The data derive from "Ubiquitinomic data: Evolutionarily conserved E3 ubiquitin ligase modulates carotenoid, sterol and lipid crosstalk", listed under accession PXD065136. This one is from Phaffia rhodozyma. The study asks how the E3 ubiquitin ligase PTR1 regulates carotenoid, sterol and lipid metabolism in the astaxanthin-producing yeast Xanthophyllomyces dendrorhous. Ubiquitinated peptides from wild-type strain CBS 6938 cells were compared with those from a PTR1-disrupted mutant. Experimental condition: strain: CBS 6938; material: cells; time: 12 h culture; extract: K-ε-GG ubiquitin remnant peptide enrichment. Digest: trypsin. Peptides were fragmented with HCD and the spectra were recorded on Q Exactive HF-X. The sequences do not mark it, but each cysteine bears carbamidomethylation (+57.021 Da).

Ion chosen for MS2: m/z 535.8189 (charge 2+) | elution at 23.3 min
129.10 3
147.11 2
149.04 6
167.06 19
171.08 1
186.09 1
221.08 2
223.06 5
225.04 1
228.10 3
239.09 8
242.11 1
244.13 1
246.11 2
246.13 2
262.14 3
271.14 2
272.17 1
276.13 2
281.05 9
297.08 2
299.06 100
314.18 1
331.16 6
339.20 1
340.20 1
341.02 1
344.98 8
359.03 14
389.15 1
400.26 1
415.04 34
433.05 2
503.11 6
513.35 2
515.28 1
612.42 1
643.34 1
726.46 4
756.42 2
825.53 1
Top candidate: SSAVNVIKPR
Estimated confidence: highly likely, 90%
Other possibilities: none found
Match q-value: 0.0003; Neutral mass: 1069.623 Da; Order not fixed by the main ion series: S1-A3, P9-R10
Marked peaks: 228.10 -> b_3-H2O; 246.11 -> b_3; 272.17 -> y_2; 400.26 -> y_3; 513.35 -> y_4; 612.42 -> y_5; 726.46 -> y_6; 825.53 -> y_7